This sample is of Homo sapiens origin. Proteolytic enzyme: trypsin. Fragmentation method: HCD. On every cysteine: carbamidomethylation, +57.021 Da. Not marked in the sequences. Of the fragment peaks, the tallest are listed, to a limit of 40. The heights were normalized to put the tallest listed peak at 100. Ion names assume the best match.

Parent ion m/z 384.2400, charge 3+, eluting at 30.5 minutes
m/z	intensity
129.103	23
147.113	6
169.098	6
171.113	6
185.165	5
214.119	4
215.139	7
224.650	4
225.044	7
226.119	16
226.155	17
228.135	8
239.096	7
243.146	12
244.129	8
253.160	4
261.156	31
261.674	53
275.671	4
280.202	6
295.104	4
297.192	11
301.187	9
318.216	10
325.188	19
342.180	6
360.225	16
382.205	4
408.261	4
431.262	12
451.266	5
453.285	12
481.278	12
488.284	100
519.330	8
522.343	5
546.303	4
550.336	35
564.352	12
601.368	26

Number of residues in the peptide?
Peptide length = 12 residues.

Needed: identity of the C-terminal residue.
Lysine, symbol K.

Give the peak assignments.
* 147.113 = y1
* 261.156 = y2
* 360.225 = y3
* 431.262 = y4
* 488.284 = y5
* 601.368 = y6
* 301.187 = y6^2
* 226.155 = b2
* 451.266 = b5
* 550.336 = b6
* 275.671 = b6^2
* 129.103 = y1-H2O
* 243.146 = y2-H2O
* 244.129 = y2-NH3
* 522.343 = a6
* 169.098 = PA internal
* 171.113 = LG internal
* 214.119 = VN internal
* 226.119 = PAG internal
* 228.135 = AGV internal
* 297.192 = KPA internal
* 325.188 = PAGV internal
* 342.180 = GAVN internal

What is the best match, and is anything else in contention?
PKPAGVLGAVNK
Match confidence: 0.90

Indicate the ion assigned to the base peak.
m/z 488.284 is identified as y5, representing the last 5 residues (GAVNK), charge 1+.

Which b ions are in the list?
b2, b5 and b6.